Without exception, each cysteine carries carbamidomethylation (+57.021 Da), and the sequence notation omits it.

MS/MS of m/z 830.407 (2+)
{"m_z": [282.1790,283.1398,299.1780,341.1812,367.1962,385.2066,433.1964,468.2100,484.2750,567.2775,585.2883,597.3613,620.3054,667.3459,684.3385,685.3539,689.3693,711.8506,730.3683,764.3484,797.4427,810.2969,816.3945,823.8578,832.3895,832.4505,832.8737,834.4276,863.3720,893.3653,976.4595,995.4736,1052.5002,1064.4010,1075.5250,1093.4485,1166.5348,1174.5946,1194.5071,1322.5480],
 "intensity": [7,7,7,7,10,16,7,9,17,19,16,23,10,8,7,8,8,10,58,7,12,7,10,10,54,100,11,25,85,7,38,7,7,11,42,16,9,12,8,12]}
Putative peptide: AEPSTVVLPSNESSDK (very likely, 90%)
Modifications: none
Assignments:
863.37: y8
976.46: y9
1075.53: y10
1174.59: y11
730.37: y14^2
585.29: b6
797.44: b8
468.21: b5-H2O
567.28: b6-H2O
385.21: PSTV internal
484.28: PSTVV internal
597.36: PSTVVL internal

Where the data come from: Origin (species): Arabidopsis thaliana. Sample details: extract: IgG bead affinity purification, in-gel tryptic digest. Proteolysis: trypsin. These spectra were measured on maXis.